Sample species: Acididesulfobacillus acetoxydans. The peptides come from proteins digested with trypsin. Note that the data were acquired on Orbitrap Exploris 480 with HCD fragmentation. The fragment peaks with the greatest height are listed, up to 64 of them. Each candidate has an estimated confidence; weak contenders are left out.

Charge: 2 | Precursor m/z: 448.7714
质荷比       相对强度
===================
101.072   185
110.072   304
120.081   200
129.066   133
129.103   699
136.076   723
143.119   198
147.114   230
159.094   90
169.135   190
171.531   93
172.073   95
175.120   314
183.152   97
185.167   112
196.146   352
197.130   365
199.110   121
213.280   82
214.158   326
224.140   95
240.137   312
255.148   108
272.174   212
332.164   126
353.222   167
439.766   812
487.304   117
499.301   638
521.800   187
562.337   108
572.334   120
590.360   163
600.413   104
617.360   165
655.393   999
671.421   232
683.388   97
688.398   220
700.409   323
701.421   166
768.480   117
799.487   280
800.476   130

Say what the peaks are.
- y1+ +R, 175.120
- y2+ +P, 272.174
- y4+ +NI, 499.301
- y6+ +GV, 655.393
- y7+ +L, 768.480
- y2-NH3+, 255.148
- b2-H2O+, 224.140
- a1+, 101.072
- a2+, 214.158
- parent-H2O++, 439.766

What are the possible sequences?
QLGVNIPR (confidence 99%)

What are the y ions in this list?
y1, y2, y4, y6 and y7.

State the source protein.
Circadian input-output histidine kinase CikA (DEACI_0732, A0A8S0WEF9), residues 885 to 892.

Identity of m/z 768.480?
Peak m/z 768.480 -> y7+: the last 7 residues (LGVNIPR), charge 1+.

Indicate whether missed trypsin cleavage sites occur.
Missed cleavages: none.